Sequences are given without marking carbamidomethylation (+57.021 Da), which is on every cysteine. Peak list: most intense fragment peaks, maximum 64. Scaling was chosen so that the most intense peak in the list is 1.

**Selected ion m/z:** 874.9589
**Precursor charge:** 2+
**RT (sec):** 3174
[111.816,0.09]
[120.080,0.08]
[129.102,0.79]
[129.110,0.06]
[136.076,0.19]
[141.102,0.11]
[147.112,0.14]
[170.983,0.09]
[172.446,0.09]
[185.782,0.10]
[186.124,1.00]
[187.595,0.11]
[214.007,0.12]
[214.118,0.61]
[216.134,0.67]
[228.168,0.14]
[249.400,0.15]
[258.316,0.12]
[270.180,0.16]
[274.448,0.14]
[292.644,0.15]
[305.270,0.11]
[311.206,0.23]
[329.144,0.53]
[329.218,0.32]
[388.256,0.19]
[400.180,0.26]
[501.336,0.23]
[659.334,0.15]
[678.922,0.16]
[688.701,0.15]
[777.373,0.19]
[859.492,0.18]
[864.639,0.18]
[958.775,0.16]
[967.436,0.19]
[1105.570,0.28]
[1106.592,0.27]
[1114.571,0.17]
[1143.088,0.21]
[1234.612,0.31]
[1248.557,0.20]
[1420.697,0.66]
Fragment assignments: 147.112 = y1 +K; 388.256 = y3 +QI; 501.336 = y4 +I; 859.492 = y7 +NML; 1105.570 = y9 +MD; 1234.612 = y10 +E; 1420.697 = y11 +W; 216.134 = b2 +SK; 329.218 = b3 +L; 1248.557 = b10; 129.102 = y1-H2O; 311.206 = b3-H2O
Possible peptides:
1. SKLWEMDNMLIQIK (99%)
Mods: none; Elemental formula: C78H129N19O22S2; Share of listed intensity explained: 40%; Observed mass: 1747.903 Da; Order not fixed by the main ion series: S1-K2, M6-D7, N8-L10, Q12-I13

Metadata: Biological source: Homo sapiens. Cleaved with trypsin. The experiment used HCD for fragmentation.